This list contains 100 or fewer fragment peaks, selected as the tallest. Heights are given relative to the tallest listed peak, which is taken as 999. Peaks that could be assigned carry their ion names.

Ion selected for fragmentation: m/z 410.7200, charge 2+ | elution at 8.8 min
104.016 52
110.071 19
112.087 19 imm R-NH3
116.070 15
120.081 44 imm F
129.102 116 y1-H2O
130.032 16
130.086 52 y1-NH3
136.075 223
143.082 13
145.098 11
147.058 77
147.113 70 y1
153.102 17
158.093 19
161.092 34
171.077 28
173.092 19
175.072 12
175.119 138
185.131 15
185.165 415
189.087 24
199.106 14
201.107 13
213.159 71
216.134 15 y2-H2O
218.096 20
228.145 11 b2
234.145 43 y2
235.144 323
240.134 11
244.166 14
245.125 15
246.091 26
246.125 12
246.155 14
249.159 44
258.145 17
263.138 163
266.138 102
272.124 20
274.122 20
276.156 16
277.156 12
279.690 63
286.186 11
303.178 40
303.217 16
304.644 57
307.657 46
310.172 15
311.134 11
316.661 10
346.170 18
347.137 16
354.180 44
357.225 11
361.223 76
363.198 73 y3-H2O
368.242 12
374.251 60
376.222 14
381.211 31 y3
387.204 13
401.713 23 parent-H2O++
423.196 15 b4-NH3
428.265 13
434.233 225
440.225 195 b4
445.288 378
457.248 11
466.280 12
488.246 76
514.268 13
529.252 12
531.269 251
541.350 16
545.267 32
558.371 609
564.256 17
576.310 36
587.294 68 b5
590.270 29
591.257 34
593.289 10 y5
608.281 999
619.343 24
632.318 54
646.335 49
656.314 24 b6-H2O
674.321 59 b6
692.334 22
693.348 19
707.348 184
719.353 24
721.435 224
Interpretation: RAPDFSK (confidence 90%)
Mods: none
Calculated mass: 819.4239 Da
Matched intensity: 13%
Bond coverage: 4 of 6
From protein: 1,4-dihydroxy-2-naphthoyl-CoA synthase (menB, B2UMY4)
Taxon: Akkermansia muciniphila
Observed mass: 819.425 Da
Order not fixed by the main ion series: R1-A2, P3-D4
Apparently also in the isolation window: TSTPMGAR, 2+, precursor 410.70. Ions: y1 175.119, b2 189.087, y2 246.155, y3 303.178, y5 531.269, y6 632.318, y7 719.353

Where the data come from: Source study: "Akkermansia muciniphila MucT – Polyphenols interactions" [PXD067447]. Sample origin: Akkermansia muciniphila ATCC BAA-835. Recorded for this sample: strain: MucT (ATCC BAA-835); material: cells; medium: basal medium; treatment: vehicle control; time: 21 h. Protease: trypsin. Measured on Orbitrap Exploris 480 (HCD).